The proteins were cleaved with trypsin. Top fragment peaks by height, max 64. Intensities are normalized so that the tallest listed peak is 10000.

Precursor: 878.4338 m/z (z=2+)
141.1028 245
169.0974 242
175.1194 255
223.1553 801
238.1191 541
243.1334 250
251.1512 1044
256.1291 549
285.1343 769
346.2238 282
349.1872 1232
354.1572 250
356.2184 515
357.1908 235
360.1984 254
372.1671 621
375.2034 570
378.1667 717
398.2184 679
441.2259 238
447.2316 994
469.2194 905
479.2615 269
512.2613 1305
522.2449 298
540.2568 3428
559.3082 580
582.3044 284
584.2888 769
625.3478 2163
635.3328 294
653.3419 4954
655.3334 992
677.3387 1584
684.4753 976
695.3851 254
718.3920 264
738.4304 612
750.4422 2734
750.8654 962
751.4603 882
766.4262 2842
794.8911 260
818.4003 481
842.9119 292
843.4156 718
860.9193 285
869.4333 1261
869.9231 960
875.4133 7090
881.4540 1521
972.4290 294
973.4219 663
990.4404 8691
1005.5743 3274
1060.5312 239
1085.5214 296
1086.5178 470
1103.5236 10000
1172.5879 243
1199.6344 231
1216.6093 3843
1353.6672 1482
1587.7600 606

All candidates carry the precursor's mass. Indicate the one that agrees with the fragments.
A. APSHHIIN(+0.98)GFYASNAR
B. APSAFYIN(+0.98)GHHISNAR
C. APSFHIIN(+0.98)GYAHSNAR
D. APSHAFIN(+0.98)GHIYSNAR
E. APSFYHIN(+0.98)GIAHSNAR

APSFHIIN(+0.98)GYAHSNAR, labeled C. b and y ions with a match: 8 for A, 8 for B, 21 for C, 8 for D and 13 for E.

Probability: 99%
Interpreted peaks: 175.1194 (y1) | 360.1984 (y3) | 447.2316 (y4) | 584.2888 (y5) | 655.3334 (y6) | 875.4133 (y8) | 990.4404 (y9) | 1103.5236 (y10) | 1216.6093 (y11) | 1353.6672 (y12) | 677.3387 (y12++) | 750.8654 (y13++) | 1587.7600 (y14) | 842.9119 (y15++) | 169.0974 (b2) | 256.1291 (b3) | 540.2568 (b5) | 653.3419 (b6) | 766.4262 (b7) | 881.4540 (b8) | 441.2259 (b8++) | 972.4290 (y9-H2O) | 973.4219 (y9-NH3) | 1085.5214 (y10-H2O) | 238.1191 (b3-H2O) | 522.2449 (b5-H2O) | 635.3328 (b6-H2O) | 141.1028 (a2) | 512.2613 (a5) | 625.3478 (a6) | 738.4304 (a7) | 869.4333 (precursor-H2O++) | 869.9231 (precursor-NH3++) | 223.1553 (internal HI-CO) | 251.1512 (internal HI) | 285.1343 (internal FH) | 354.1572 (internal SFH-H2O) | 372.1671 (internal SFH) | 398.2184 (internal FHI) | 469.2194 (internal PSFH) | 479.2615 (internal HIIN(+0.98)) | 582.3044 (internal PSFHI) | 695.3851 (internal PSFHII)